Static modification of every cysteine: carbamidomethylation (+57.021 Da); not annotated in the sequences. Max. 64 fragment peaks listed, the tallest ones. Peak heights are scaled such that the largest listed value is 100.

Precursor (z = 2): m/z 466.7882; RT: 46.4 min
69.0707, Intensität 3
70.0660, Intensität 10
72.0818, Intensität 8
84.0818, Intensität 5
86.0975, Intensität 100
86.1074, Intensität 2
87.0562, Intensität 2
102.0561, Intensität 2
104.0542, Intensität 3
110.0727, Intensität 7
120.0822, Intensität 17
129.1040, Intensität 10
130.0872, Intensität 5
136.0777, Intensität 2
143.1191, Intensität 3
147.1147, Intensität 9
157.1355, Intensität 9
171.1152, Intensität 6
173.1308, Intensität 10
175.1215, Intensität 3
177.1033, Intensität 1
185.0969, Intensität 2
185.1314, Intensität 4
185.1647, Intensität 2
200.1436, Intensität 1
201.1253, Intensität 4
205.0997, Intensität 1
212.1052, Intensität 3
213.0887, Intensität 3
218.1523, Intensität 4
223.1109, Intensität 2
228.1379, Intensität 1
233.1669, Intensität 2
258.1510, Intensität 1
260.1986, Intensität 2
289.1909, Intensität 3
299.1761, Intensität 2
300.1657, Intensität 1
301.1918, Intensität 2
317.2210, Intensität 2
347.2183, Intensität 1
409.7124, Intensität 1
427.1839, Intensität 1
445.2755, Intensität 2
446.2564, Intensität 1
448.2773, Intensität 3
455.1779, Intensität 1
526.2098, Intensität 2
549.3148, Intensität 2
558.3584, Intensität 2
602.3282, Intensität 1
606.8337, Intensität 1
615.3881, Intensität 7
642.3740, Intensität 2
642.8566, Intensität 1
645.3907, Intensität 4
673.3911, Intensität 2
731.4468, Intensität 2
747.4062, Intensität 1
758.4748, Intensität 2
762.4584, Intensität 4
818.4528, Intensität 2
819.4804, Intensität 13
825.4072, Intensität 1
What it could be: {"IGFGLQVAK": 0.99}
Modifications: none | Theoretical neutral mass: 931.5491 Da | Error: +13.7 ppm | Backbone bonds with an ion: 6 of 8 | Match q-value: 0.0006 | Protein: Hepatocyte growth factor receptor (MET, P08581) | Position in protein: 1182-1190 | Species: Homo sapiens | Observed mass: 931.562 Da | Residues the ladder does not order: G4-Q6
Fragment annotation:
- 72.0818: immonium V
- 84.0818: immonium K-17
- 86.0975: immonium L/I
- 120.0822: immonium F
- 129.1040: y1-18
- 130.0872: y1-17
- 143.1191: a2
- 147.1147: y1
- 171.1152: b2
- 177.1033: GF-28 internal
- 201.1253: y2-17
- 205.0997: GF internal
- 218.1523: y2
- 228.1379: QV internal
- 299.1761: GLQ internal
- 317.2210: y3
- 615.3881: y6
- 762.4584: y7
- 819.4804: y8

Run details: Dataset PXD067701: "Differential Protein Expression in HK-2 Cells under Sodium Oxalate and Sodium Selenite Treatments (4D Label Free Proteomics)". Sampled organism(s): Homo sapiens. The sample: strain: HK-2; material: cells. The digestion used trypsin. Instrument and fragmentation method: Q Exactive, HCD.